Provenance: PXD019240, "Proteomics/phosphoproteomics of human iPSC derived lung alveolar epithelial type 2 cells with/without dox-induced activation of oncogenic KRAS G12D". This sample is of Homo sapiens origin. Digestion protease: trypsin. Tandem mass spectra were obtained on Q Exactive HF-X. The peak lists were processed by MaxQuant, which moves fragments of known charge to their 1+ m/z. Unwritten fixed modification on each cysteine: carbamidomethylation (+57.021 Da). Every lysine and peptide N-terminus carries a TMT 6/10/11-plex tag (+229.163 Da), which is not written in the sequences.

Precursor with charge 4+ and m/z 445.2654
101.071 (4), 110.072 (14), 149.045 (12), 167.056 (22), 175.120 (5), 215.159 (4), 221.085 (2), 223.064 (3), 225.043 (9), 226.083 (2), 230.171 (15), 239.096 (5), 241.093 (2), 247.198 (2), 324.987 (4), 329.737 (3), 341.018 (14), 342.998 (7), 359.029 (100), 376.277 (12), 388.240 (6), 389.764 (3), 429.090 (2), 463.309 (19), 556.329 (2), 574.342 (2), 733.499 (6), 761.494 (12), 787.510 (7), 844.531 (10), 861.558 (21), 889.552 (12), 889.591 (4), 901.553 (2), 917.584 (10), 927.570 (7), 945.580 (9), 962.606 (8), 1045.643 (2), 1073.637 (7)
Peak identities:
y1 +K	376.277
y2 +S	463.309
b2++ +KA	329.737
b3 +E	787.510
b4 +G	844.531
b5 +T	945.580
b6 +Q	1073.637
y3-NH3	574.342
b5-H2O	927.570
a5	917.584
a6	1045.643
Q immonium	101.071
intact tag	230.171
Candidate peptides:
1. KAEGTQNQSK, confident, 99%
Mods: only the fixed ones; Elemental formula: C67[13C]12H135N18[15N]3O24; Theoretical neutral mass: 1777.0302 Da; Intensity explained: 27%; Protein match: Ribosome-binding protein 1 (RRBP1, Q9P2E9); Residues: 201-210; Measured neutral mass: 1777.032 Da; Order taken from the database: K1-A2, N7-Q8